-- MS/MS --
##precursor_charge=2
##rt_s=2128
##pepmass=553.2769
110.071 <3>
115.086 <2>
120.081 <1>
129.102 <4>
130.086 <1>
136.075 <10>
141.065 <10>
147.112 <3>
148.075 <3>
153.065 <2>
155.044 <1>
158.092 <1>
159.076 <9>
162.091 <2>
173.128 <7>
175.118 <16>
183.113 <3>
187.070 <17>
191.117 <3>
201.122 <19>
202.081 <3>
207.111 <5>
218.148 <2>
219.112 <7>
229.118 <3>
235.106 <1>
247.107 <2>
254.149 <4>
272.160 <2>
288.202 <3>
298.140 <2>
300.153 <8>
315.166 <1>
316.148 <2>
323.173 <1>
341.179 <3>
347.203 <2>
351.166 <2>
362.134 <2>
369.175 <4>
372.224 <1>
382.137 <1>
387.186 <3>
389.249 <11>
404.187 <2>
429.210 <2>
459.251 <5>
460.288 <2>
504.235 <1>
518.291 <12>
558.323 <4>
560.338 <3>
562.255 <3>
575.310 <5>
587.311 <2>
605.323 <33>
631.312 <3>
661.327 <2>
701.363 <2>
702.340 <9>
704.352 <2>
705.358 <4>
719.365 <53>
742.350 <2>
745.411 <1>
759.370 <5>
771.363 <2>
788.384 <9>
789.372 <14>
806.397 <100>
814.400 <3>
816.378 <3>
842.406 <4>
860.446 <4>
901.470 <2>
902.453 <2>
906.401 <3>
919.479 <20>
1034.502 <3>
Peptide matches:
* ADLSNSETLR - 0.99
Modifications: none; Matched intensity: 72%; Cleavages seen: 9 of 9; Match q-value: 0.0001; Taxon: Vibrio cholerae; Neutral mass: 1104.539 Da
What each peak is:
y1 175.12
y2 288.20
y3 389.25
y4 518.29
y5 605.32
y6 719.37
y7 806.40
y8 919.48
y9 1034.50
b2 187.07
b3 300.15
b4 387.19
y1-NH3 158.09
y3-NH3 372.22
y5-H2O 587.31
y6-NH3 702.34
y7-H2O 788.38
y7-NH3 789.37
y8-H2O 901.47
y8-NH3 902.45
b4-H2O 369.18
a2 159.08
a3 272.16
int. LS-CO 173.13
int. LS-H2O 183.11
int. LS 201.12
int. SN 202.08
int. DL 229.12
int. DLS-H2O 298.14
int. LSN 315.17
int. DLS 316.15

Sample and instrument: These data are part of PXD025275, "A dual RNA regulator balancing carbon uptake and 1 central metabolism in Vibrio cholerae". The sample comes from Vibrio cholerae O1 biovar El Tor str. N16961. Sample details: material: cell lysate immunoprecipitate; genotype: wild type with SPA-tagged vcdP over-expression plasmid; treatment: anti-FLAG pull-down; medium: LB; time: mid-log phase. Proteins were subjected to digestion with trypsin. Mass spectrometer: Q Exactive Plus. Fragmentation method: HCD.